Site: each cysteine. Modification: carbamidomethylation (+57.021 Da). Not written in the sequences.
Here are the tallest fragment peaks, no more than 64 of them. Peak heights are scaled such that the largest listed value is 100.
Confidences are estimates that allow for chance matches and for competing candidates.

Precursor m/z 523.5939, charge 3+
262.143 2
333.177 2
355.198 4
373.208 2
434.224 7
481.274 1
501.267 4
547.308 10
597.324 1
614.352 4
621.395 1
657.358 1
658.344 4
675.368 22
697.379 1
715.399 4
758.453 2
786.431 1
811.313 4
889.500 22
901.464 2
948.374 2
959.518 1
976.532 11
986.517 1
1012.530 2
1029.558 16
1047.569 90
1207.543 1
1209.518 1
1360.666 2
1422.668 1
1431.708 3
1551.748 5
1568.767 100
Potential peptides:
  HACANQEHIFK[hydroxyisobutyryl]K - speculative, 30%
  HACANQEHIFKK[hydroxyisobutyryl] - speculative, 10%
These differ only in where the modification sits.
Measured neutral mass: 1567.760 Da
Fragment annotation, taking the likeliest candidate:
621.395	y4
758.453	y5
811.313	b7
948.374	b8
1360.666	y10
1422.668	b11
1431.708	y11
1568.767	precursor

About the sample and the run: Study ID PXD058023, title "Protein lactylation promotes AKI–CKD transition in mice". Material from Mus musculus was analysed. Sample conditions: material: kidney. Proteins were subjected to digestion with trypsin. Spectra from timsTOF Pro. Fragment m/z values are singly charged equivalents where a charge could be assigned, and as recorded otherwise.